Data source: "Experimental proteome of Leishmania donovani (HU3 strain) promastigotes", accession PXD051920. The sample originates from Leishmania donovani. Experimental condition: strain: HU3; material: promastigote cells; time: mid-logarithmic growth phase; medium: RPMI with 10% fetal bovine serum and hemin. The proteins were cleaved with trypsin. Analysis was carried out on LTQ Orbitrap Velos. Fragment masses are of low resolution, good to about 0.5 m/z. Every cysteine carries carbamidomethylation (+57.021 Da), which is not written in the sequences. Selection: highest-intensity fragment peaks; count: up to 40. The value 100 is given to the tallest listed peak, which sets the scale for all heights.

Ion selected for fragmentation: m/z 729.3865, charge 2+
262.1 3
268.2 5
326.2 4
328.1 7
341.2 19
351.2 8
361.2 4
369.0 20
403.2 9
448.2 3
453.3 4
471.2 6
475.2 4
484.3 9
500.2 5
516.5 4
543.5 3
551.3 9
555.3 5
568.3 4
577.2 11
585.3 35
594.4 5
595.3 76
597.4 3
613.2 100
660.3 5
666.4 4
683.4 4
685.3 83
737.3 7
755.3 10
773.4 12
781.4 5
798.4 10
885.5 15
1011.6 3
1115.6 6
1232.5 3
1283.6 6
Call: GAVDSE[Methyl]SIPLNVSR (0.90)
Mods: methylation on E6 | Precursor error: +4.3 ppm | Intensity explained: 32% | Backbone bonds with an ion: 8 of 13 | Residues the ladder does not order: G1-D4, S5-E6, P9-L10
Explained peaks:
- 262.1: y2
- 326.2: b4-17
- 361.2: y3
- 475.2: y4
- 555.3: b6-18
- 660.3: b7
- 685.3: y6
- 755.3: b8-18
- 773.4: b8
- 781.4: y7-17
- 798.4: y7
- 885.5: y8
- 1011.6: y9-17
- 1115.6: y10
- 1283.6: b13